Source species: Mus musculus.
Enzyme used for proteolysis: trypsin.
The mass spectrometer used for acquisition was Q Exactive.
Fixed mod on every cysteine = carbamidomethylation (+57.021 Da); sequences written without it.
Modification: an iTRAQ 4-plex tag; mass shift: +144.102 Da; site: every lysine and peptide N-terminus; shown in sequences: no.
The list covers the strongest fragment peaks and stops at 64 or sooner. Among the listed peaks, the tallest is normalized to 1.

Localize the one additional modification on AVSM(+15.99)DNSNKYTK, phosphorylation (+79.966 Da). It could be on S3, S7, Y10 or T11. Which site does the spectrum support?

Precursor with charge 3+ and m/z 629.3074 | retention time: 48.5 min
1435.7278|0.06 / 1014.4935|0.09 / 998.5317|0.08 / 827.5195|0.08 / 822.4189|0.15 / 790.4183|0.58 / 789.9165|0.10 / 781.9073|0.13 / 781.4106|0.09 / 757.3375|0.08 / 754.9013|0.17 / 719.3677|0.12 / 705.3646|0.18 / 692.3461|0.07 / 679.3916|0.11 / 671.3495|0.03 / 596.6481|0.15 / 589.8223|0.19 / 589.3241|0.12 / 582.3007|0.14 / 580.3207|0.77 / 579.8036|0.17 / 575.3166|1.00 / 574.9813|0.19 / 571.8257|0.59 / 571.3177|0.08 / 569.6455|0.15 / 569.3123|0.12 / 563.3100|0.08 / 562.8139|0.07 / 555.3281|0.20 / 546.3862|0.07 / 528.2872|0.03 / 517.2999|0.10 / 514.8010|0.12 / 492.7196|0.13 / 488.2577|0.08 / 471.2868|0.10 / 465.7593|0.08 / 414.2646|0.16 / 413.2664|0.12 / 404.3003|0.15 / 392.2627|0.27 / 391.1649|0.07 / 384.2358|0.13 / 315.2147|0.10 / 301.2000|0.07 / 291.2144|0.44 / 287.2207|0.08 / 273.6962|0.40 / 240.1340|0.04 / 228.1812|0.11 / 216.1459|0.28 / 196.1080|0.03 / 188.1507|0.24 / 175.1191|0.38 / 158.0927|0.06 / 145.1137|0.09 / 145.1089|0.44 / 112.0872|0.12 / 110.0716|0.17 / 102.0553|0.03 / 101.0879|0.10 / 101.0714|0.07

Localized to S3: AVS(+79.97)M(+15.99)DNSNKYTK. The assignment to S3 agrees with y6++ at 514.8010 and y7++ at 571.8257, while the assignment to S7 does not. y4++ at 414.2646, y3+ at 555.3281 and y7++ at 571.8257 can be matched with the modification on S3, but not with it on Y10. y2+ at 392.2627, y3+ at 555.3281 and y7++ at 571.8257 can be explained by S3 but not by T11.

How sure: 98%
Assignments: 571.8257: y7++, 291.2144: y1+, 145.1089: intact tag, 216.1459: b1+, 392.2627: y2+, 188.1507: a1+, 555.3281: y3+, 414.2646: y4++, 596.6481: prec-H3PO4+++, 384.2358: b3-H3PO4+, 514.8010: y6++, 315.2147: b2+, 471.2868: y5++, 563.3100: y7-NH3++, 287.2207: a2+, 827.5195: y4+, 562.8139: y7-H2O++